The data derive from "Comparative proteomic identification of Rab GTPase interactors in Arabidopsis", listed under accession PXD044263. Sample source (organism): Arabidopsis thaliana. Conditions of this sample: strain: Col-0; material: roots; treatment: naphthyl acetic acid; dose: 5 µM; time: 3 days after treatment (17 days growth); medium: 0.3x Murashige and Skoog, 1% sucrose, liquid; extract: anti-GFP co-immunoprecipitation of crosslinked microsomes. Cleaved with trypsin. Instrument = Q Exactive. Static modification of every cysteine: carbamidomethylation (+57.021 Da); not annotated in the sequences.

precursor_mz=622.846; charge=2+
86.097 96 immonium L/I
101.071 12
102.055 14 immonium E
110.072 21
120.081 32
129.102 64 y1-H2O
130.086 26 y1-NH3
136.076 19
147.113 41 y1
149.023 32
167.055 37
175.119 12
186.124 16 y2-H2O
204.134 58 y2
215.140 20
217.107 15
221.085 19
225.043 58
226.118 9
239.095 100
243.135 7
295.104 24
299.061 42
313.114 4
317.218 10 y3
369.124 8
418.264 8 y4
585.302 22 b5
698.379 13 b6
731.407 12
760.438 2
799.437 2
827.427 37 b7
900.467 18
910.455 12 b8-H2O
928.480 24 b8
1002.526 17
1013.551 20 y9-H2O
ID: GRELELETLGK, high, 99%
Share of listed intensity explained: 47%
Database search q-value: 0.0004
Observed mass: 1243.677 Da
Order not shown by the fragments: G1-E5